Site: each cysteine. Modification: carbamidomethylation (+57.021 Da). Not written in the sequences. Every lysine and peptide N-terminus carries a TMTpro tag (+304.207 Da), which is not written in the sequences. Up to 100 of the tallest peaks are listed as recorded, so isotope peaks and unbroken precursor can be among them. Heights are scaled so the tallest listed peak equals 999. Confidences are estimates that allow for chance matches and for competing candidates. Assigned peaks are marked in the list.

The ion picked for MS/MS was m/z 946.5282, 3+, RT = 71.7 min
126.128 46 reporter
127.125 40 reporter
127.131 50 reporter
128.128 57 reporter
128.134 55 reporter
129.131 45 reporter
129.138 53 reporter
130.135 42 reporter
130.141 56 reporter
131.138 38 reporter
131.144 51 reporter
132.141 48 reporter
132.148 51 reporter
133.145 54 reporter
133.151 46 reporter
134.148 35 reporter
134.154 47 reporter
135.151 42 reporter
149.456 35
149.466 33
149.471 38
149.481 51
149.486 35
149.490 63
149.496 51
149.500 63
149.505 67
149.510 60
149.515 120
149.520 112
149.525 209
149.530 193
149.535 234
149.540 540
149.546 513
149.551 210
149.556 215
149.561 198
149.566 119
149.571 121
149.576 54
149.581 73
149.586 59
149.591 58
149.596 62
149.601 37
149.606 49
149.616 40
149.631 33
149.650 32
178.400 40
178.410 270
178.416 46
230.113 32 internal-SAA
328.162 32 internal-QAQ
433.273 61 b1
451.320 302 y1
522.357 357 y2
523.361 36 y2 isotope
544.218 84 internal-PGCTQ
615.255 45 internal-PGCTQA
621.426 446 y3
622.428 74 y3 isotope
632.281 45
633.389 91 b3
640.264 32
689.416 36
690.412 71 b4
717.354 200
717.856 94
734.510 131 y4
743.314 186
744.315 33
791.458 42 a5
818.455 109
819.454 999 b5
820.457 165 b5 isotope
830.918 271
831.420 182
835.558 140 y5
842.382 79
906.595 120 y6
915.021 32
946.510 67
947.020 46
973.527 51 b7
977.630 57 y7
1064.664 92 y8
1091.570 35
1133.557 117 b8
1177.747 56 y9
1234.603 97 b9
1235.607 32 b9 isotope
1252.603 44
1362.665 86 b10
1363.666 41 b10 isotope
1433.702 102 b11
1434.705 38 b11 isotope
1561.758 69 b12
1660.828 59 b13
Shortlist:
  QSLGEPGCTQAQVLSAATIVAK, probability 99%
Matched intensity: 47%
Backbone bonds with an ion: 19 of 21
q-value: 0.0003
Protein match: Talin-1 (TLN1, Q9Y490)
Neutral mass: 2836.563 Da
Residues the ladder does not order: S2-L3, P6-G7

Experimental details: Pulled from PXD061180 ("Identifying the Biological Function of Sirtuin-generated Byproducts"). This one is from Homo sapiens. Sample conditions: strain: HCT116; material: cell lysate; extract: soluble fraction after 48-58 °C heat gradient; multiplexed treatments: water control, O-acetyl-ADP-ribose, ADP-ribose, nicotinamide, NAD, AMP (1 mM each). Digestion was done with trypsin. Instrument: Orbitrap Fusion Lumos (fragmentation by HCD).